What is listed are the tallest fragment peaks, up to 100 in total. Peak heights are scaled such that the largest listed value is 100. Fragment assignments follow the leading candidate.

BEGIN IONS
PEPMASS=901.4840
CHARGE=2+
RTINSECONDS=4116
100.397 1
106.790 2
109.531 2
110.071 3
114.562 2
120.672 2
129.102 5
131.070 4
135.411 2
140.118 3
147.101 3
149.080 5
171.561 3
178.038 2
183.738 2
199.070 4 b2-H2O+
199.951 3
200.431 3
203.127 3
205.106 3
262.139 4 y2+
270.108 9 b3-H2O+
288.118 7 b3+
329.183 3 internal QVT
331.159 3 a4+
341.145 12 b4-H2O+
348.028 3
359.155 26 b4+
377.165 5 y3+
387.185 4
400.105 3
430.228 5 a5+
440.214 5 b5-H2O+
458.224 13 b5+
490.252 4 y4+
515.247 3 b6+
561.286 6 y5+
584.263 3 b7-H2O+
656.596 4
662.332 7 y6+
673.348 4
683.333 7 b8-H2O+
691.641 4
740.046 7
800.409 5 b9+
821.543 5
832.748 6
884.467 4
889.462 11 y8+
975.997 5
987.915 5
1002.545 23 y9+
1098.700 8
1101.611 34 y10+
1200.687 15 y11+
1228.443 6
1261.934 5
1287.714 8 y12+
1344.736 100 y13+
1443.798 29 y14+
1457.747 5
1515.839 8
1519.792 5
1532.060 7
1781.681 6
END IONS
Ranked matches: {"ESAAVGSVVLQVTALDKD": "very strong"}
PTMs: none
Molecular formula: C77H132N20O29
Monoisotopic mass: 1800.9469 Da
Error: +3.6 ppm
Intensity explained: 69%
Backbone bonds with an ion: 13 of 17
From protein: FAT atypical cadherin 1 (FAT1, A0A3Q1M5W5)
Species: Bos taurus
Stretches of unproven order: E1-A3, Q11-V12, K17-D18

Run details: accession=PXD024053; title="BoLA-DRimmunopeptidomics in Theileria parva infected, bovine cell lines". The sample was obtained from Bos taurus. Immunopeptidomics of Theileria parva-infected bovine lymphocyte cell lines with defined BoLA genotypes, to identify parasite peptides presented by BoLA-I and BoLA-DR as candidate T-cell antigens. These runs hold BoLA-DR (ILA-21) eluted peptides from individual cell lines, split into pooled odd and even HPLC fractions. Peptides analyzed as is, no protease digest.